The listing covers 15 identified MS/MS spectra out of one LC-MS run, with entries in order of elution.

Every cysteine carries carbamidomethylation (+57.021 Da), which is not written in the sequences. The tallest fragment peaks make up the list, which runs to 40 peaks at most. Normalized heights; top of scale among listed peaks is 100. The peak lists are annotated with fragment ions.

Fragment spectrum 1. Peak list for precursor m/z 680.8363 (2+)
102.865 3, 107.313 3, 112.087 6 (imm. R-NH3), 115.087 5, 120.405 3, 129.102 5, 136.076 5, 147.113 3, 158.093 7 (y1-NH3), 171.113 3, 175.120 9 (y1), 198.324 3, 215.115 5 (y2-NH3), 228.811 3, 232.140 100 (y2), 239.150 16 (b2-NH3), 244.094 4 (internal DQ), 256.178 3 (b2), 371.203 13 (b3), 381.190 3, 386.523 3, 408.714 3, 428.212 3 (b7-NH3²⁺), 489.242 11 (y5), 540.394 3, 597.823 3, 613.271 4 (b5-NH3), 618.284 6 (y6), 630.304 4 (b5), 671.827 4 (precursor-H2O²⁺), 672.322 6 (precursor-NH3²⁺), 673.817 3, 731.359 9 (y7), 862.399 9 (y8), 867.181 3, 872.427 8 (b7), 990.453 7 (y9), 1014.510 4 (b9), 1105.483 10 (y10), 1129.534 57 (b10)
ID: VRDQMIEAADGR [0.99]
Mods: none | Matched intensity: 85% | Neutral mass: 1359.658 Da

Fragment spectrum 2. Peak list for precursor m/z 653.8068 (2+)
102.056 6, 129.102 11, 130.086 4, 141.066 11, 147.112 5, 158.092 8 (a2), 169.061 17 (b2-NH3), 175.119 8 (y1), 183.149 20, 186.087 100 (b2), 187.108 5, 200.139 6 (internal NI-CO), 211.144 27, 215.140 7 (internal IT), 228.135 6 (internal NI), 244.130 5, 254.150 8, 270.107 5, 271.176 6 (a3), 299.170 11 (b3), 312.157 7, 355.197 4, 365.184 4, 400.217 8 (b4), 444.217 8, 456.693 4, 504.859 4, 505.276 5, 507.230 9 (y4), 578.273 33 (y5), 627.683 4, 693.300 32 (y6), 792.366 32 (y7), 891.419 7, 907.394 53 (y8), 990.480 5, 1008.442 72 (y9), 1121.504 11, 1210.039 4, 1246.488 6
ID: ANITDVDACATR [0.99]
Mods: only the fixed ones | Matched intensity: 70% | Neutral mass: 1305.599 Da

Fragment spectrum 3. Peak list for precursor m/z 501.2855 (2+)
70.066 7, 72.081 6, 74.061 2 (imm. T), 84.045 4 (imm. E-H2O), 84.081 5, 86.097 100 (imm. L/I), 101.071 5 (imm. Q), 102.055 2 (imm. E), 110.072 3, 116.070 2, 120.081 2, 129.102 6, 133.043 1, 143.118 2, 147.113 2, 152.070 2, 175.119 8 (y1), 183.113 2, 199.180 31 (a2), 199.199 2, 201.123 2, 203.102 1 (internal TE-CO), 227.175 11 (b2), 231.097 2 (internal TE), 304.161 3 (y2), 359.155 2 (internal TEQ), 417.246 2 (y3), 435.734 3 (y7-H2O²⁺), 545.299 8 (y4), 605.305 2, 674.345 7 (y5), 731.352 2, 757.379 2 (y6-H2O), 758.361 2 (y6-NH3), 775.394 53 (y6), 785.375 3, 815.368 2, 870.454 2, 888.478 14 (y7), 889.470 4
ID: ILTEQLER [0.99]
Mods: none | Matched intensity: 82% | Neutral mass: 1000.556 Da

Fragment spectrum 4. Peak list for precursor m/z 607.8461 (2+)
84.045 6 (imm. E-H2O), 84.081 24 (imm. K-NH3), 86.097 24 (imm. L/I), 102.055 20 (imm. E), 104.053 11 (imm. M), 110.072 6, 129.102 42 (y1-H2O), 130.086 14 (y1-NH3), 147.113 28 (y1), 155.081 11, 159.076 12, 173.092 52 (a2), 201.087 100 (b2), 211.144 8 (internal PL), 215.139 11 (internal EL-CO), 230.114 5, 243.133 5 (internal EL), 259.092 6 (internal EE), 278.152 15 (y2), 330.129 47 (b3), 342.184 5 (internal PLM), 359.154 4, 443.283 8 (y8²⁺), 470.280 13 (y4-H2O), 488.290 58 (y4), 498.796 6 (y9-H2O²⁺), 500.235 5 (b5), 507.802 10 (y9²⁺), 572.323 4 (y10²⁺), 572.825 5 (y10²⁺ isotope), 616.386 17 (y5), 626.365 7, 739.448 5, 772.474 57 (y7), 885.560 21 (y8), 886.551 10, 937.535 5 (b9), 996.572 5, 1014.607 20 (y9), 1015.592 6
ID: AEELGVKPLMK [0.99]
Mods: none | Matched intensity: 90% | Neutral mass: 1213.678 Da

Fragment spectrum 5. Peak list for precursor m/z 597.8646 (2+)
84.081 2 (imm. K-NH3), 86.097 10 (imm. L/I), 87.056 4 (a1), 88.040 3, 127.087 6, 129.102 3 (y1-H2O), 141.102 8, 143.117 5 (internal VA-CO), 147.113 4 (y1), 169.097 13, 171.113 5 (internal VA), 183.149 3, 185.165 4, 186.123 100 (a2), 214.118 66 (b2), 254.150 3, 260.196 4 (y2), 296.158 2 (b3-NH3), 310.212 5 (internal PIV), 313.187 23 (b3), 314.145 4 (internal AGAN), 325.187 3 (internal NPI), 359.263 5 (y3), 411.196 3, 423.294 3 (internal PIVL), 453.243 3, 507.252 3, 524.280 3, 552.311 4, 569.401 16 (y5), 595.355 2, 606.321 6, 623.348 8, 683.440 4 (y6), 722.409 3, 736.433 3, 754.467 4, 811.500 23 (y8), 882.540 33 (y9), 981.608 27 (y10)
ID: NVVAGANPIVLK [0.99]
Mods: none | Matched intensity: 81% | Neutral mass: 1193.715 Da

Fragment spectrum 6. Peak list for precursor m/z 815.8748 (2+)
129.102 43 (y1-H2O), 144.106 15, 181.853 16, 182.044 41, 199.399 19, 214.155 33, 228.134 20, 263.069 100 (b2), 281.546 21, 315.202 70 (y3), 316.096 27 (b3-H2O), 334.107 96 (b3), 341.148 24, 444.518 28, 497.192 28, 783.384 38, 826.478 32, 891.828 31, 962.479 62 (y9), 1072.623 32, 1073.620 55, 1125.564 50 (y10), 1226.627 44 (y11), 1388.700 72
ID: DM(+15.99)AATYGFDISQPAK [0.90]
Mods: oxidation on M2 | Matched intensity: 49% | Neutral mass: 1629.735 Da

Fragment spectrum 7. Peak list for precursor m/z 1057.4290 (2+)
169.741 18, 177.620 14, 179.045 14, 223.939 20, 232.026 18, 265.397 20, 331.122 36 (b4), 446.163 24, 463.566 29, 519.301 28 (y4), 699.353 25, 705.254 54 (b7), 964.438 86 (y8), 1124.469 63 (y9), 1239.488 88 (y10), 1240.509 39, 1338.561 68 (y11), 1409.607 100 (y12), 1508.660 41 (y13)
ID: DSGADCVAVDCPGCMMQIK [0.90]
Mods: only the fixed ones | Matched intensity: 72% | Neutral mass: 2112.843 Da

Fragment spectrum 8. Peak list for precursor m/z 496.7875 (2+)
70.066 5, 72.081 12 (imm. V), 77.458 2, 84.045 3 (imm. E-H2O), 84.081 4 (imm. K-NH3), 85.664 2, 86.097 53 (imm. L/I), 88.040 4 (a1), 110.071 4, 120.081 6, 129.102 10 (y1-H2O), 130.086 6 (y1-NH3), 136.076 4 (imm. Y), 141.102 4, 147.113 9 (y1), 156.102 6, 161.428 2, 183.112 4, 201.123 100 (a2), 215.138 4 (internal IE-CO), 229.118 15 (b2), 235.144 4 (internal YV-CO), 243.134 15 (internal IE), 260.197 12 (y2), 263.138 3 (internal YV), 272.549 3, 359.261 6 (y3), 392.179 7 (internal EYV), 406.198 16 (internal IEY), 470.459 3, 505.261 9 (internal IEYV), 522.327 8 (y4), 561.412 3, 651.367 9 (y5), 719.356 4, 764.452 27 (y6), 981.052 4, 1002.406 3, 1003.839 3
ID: DIIEYVIK [0.99]
Mods: none | Matched intensity: 85% | Neutral mass: 991.560 Da

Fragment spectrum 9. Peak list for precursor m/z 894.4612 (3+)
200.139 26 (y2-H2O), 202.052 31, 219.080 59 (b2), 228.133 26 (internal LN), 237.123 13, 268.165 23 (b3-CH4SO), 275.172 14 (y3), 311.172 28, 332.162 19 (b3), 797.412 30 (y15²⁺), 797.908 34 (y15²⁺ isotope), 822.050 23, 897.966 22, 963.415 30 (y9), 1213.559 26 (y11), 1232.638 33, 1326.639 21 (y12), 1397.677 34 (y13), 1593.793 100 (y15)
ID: AM(+15.99)IESLNITVPVALHLDHGSYEGAK [0.90]
Mods: oxidation on M2 | Matched intensity: 75% | Neutral mass: 2680.362 Da

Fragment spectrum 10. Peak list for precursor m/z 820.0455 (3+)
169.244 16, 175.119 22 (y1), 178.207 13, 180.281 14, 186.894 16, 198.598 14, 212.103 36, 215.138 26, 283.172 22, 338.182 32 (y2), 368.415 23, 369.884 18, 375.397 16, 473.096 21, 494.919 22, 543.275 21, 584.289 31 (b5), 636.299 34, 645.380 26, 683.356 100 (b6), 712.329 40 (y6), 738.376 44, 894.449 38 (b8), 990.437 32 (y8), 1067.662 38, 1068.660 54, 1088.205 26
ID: HADFIVPNITEACFMTGTDYR [0.90]
Mods: only the fixed ones | Matched intensity: 37% | Neutral mass: 2457.115 Da

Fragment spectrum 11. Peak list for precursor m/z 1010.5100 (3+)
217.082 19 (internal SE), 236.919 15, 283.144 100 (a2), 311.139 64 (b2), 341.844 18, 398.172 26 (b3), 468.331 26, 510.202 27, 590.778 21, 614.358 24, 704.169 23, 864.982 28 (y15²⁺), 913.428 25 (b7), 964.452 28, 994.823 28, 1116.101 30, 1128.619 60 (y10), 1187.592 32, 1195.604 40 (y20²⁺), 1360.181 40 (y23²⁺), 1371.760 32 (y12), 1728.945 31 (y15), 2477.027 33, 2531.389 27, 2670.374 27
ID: FYSEICLMEQPFIKDPDKSINDLVK [0.90]
Mods: only the fixed ones | Matched intensity: 57% | Neutral mass: 3028.508 Da

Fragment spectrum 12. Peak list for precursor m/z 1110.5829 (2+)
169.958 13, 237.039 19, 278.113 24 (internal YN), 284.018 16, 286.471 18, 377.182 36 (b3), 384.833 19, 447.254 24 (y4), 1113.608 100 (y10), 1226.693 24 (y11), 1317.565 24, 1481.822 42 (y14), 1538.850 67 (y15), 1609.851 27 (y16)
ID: VYNFSAGPSALPVEVLETAQK [0.90]
Mods: none | Matched intensity: 76% | Neutral mass: 2219.151 Da

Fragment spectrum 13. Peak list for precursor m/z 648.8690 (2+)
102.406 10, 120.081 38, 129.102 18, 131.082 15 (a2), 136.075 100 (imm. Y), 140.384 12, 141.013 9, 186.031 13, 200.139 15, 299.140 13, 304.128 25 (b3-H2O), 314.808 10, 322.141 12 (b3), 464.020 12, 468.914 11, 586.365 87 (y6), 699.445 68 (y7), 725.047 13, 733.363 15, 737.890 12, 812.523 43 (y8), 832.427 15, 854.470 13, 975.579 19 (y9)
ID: ASYYLLGALLGR [0.90]
Mods: none | Matched intensity: 62% | Neutral mass: 1295.723 Da

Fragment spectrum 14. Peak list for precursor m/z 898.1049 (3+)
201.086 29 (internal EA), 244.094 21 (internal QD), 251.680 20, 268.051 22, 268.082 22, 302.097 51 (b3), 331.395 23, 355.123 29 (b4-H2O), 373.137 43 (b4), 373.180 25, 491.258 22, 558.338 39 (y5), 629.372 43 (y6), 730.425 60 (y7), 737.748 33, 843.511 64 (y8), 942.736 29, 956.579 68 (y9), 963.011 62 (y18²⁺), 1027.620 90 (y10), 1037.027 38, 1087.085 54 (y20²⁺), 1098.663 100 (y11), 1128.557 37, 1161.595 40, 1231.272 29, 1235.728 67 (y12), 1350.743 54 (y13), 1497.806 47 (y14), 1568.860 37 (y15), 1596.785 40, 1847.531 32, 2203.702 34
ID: GDEAM(+15.99)TFQDLAFDHAAILTAALAQR [0.99]
Mods: oxidation on M5 | Matched intensity: 68% | Neutral mass: 2691.293 Da

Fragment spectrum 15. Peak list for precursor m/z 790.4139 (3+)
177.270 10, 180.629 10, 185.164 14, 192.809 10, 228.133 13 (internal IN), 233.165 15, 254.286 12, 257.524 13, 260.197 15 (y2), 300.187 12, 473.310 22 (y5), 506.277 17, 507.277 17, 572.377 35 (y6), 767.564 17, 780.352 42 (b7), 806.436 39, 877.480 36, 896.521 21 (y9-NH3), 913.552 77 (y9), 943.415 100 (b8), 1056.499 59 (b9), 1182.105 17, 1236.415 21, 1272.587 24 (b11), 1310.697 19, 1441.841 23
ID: AALEHEEYITDAINNIVAAAIK [0.90]
Mods: none | Matched intensity: 57% | Neutral mass: 2368.220 Da

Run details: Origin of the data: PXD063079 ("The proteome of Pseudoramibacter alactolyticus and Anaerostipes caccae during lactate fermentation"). The study covers Anaerostipes caccae and Pseudoramibacter alactolyticus. Proteomics of the chain-elongating bacteria Pseudoramibacter alactolyticus and Anaerostipes caccae grown on lactate with added acetate. For P. alactolyticus, the effect of leaving out acetate on the soluble proteome was also tested by comparing cultures grown on lactate with and without acetate. Sample details: material: cells; time: mid-exponential phase. The proteins were cleaved with trypsin. Note that the data were acquired on Q Exactive with HCD fragmentation.